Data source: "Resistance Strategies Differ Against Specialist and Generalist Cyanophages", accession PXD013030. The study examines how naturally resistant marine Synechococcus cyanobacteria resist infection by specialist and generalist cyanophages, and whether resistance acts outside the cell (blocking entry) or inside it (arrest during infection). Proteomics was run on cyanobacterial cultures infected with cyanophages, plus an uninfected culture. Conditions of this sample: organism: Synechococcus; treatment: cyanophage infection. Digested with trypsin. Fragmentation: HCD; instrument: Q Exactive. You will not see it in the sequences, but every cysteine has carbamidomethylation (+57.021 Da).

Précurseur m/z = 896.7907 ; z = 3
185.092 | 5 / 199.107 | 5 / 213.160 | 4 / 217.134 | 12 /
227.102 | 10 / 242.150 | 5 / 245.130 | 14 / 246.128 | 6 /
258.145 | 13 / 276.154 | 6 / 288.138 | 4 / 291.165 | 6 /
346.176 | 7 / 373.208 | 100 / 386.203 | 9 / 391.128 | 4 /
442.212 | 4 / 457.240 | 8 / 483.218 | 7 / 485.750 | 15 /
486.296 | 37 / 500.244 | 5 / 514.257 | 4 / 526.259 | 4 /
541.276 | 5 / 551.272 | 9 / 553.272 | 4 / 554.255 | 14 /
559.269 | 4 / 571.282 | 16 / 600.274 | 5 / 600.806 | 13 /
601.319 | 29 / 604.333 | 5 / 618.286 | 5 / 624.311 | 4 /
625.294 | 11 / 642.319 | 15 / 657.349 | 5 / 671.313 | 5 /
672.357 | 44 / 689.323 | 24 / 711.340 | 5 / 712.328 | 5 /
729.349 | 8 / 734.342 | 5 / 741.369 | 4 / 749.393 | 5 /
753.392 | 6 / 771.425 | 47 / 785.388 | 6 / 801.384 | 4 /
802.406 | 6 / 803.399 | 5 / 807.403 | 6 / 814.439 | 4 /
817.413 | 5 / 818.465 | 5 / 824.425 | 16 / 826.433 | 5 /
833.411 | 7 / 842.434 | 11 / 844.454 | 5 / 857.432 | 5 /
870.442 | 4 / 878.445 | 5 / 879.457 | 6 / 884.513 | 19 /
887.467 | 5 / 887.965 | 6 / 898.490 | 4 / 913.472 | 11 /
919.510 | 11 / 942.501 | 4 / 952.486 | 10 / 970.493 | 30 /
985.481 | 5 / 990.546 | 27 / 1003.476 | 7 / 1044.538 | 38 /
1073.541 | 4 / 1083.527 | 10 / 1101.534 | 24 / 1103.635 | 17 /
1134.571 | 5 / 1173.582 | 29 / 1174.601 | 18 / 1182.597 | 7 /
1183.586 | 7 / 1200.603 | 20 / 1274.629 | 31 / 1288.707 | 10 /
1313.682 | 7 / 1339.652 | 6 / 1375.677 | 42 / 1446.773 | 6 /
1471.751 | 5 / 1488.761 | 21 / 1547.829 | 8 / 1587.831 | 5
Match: SGLQNAASIAGMVLTTECIVADLPEK
Chance of being right: 99%
Modifications: only the fixed ones; Share of listed intensity explained: 66%; Backbone bonds with an ion: 22 of 25
Ions assigned: PE-CO internal (199.107), VL internal (213.160), PE internal (227.102), LQ internal (242.150), b3 (258.145), y2 (276.154), GMV internal (288.138), y3 (373.208), b4 (386.203), TEC internal (391.128), b5-NH3 (483.218), y4 (486.296), b5 (500.244), y9-NH3^2+ (514.257), b6-H2O (553.272), b6-NH3 (554.255), b6 (571.282), y5 (601.319), b7-H2O (624.311), b7-NH3 (625.294), b7 (642.319), y6 (672.357), b8-H2O (711.340), b8-NH3 (712.328), b8 (729.349), y7 (771.425), a9 (814.439), b9-H2O (824.425), b9 (842.434), y8 (884.513), b10 (913.472), a11 (942.501), b11-H2O (952.486), b11 (970.493), y9 (1044.538), a12 (1073.541), b12-H2O (1083.527), b12 (1101.534), y10 (1173.582), b13-H2O (1182.597), b13-NH3 (1183.586), b13 (1200.603), y11 (1274.629), b14 (1313.682), y12 (1375.677), y13 (1488.761), y14 (1587.831)